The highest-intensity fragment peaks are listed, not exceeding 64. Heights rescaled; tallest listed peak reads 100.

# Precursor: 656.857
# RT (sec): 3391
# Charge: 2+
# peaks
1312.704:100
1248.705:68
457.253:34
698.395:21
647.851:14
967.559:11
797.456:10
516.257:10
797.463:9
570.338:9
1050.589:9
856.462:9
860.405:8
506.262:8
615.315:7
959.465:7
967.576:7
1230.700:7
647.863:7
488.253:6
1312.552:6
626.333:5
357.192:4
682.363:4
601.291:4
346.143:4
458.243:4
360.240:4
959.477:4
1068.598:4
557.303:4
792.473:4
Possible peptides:
  M[Oxidation]PTGLVQIPNAR	98%
Molecular formula: C56H97N17O17S; Share of listed intensity explained: 52%; Backbone bonds with an ion: 5 of 11; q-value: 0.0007; Protein: Virion protein (A0A6M4B7P5); Order taken from the database: M1-T3, G4-L5, P9-R12
Assigned peaks: b3 (346.14) | y4 (457.25) | y5 (570.34) | b6 (615.32) | p-H2O++ (647.85) | y6 (698.40) | y7 (797.46) | b8 (856.46) | y9 (967.58) | p (1312.70)

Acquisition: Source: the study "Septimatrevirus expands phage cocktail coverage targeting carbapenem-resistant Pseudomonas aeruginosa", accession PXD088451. Digestion enzyme: trypsin. The measurements were made on timsTOF HT.